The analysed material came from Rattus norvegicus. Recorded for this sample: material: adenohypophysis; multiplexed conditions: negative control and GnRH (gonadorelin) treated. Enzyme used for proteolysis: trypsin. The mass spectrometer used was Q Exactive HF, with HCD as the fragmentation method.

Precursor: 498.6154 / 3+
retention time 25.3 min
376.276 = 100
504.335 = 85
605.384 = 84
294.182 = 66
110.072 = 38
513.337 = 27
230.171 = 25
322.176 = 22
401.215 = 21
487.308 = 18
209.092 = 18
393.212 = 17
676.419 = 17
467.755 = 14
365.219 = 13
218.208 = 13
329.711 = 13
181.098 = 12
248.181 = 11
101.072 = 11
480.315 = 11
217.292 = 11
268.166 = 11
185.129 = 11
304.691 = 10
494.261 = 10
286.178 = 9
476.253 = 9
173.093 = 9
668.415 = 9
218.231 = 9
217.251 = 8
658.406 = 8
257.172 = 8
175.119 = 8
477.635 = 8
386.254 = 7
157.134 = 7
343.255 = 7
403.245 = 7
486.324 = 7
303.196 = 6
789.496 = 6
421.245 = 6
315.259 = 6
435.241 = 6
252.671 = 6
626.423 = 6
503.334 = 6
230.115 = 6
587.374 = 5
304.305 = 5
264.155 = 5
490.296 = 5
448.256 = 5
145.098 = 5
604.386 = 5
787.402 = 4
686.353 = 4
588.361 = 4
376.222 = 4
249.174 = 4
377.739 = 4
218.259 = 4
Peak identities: y1 175.119 | y3 401.215 | y6 686.353 | y7 787.402 | b1 343.255 | b2 480.315 | b3^2 304.691 | a1 315.259 | immonium Q 101.072 | immonium H 110.072 | whole tag 230.171
Sequences that fit:
- (+229.16)-IHQVTGLDPER (0.90)
Modifications: a TMT 6/10/11-plex tag on the N-terminus
Elemental formula: C62[13C]4H109N18[15N]O20
Mass error: +2.9 ppm
Matched intensity: 16%
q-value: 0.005
Source protein: Leucine-rich repeat-containing protein 23 (Lrrc23, A6ILK8)
Residues: 169-179
Species: Rattus norvegicus
Stretches of unproven order: G6-D8, P9-E10